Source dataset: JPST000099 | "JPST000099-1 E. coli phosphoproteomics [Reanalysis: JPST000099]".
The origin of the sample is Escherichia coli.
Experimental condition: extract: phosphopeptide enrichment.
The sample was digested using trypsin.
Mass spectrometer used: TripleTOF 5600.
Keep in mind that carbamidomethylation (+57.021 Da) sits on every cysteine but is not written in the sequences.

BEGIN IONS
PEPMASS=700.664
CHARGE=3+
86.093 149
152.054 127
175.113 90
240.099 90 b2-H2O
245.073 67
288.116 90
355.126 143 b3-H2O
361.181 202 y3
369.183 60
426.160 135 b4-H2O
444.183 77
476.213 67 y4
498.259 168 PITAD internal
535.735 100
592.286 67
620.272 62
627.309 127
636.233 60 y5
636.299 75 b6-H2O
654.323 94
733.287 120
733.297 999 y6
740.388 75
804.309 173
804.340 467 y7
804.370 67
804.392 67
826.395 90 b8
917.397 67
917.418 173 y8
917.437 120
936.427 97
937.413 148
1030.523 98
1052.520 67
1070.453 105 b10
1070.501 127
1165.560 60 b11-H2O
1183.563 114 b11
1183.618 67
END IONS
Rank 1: EQDAPITADQ[Deamidated]LLAPCDGER, 75%; EQDAPITADQLLAPCDGER selected as M+1, 10%; something else, 15%
The extra dalton could be deamidation or an isotope peak.
Taxon: Escherichia coli